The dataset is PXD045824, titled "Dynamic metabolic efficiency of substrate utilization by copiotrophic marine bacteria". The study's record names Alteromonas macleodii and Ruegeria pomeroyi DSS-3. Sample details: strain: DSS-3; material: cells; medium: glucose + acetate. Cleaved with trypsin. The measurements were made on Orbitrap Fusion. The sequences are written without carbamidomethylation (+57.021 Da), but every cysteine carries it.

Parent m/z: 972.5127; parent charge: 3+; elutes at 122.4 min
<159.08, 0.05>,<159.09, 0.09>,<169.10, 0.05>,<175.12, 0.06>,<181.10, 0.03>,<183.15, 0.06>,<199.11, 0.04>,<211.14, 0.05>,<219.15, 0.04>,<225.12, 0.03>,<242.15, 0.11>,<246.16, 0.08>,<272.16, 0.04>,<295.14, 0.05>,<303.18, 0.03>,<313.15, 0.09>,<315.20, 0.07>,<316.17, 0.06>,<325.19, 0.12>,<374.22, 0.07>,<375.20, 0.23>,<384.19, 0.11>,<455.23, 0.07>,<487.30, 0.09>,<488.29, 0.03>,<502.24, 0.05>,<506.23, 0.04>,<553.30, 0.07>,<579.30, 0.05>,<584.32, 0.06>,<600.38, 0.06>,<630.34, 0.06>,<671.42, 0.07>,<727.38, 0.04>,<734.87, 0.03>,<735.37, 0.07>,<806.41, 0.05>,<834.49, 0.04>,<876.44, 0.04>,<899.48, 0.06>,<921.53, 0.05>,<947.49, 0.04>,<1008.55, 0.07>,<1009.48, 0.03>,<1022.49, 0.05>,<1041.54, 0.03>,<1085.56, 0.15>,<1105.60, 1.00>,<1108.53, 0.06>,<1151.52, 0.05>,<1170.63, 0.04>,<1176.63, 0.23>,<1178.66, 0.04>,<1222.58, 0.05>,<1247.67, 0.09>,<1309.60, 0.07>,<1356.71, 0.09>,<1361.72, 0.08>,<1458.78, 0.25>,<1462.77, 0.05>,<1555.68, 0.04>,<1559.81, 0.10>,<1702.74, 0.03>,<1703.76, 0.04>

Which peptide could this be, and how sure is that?
  TGLPLNMKPAFWPTNAAPSSYAIIAAGR [confident, 99%]

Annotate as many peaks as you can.
159.08 = b2, 159.09 = Imm-W, 169.10 = internal-PA, 175.12 = y1, 181.10 = internal-PT-H2O, 183.15 = internal-LP-CO, 199.11 = internal-PT, 211.14 = internal-LP, 272.16 = b3, 295.14 = internal-PTN-H2O, 303.18 = y3, 313.15 = internal-PTN, 316.17 = internal-PAF, 325.19 = internal-PLN, 374.22 = y4, 384.19 = internal-PTNA, 455.23 = internal-PTNAA, 487.30 = y5, 502.24 = internal-PAFW, 506.23 = internal-PSSYA, 553.30 = y11^2, 584.32 = internal-PLNMK, 600.38 = y6, 671.42 = y7, 727.38 = b7, 834.49 = y8, 921.53 = y9, 1008.55 = y10, 1041.54 = b20^2, 1105.60 = y11, 1170.63 = b11, 1176.63 = y12, 1247.67 = y13, 1356.71 = b12, 1361.72 = y14, 1462.77 = y15, 1559.81 = y16